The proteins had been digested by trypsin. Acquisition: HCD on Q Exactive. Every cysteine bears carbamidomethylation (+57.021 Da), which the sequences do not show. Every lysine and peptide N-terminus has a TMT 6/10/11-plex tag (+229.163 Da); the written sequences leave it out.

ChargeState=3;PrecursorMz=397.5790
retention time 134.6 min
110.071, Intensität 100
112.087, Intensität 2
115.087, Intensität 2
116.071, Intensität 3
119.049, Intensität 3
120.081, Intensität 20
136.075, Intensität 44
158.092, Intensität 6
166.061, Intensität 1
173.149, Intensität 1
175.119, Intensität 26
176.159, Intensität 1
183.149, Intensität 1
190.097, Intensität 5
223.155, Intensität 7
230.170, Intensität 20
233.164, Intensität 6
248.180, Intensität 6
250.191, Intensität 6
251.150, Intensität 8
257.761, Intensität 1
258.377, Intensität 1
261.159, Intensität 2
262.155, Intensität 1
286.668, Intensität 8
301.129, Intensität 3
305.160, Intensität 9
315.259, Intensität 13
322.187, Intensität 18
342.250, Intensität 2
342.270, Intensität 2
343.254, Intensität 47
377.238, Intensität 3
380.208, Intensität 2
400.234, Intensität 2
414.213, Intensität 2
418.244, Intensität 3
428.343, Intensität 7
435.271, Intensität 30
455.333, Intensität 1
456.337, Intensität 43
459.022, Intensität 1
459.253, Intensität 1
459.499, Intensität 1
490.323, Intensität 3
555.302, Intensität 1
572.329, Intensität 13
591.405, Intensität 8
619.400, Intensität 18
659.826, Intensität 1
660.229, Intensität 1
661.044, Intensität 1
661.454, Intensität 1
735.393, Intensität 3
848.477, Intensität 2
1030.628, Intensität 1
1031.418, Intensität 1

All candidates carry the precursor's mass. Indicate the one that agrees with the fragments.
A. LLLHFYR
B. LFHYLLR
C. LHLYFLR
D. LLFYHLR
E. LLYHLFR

Option E, LLYHLFR. How many b and y ions does each candidate match? 5 for A, 4 for B, 4 for C, 5 for D and 10 for E.

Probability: 99%
Annotated peaks: 110.071 = imm. H | 112.087 = imm. R-NH3 | 120.081 = imm. F | 136.075 = imm. Y | 158.092 = y1-NH3 | 175.119 = y1 | 223.155 = int(HL-CO) | 230.170 = intact tag | 233.164 = int(LF-CO) | 251.150 = int(HL) | 261.159 = int(LF) | 286.668 = y4++ | 301.129 = int(YH) | 305.160 = y2-NH3 | 315.259 = a1 | 322.187 = y2 | 343.254 = b1 | 414.213 = int(LYH) | 418.244 = y3-NH3 | 428.343 = a2 | 435.271 = y3 | 456.337 = b2 | 555.302 = y4-NH3 | 572.329 = y4 | 591.405 = a3 | 619.400 = b3 | 735.393 = y5 | 848.477 = y6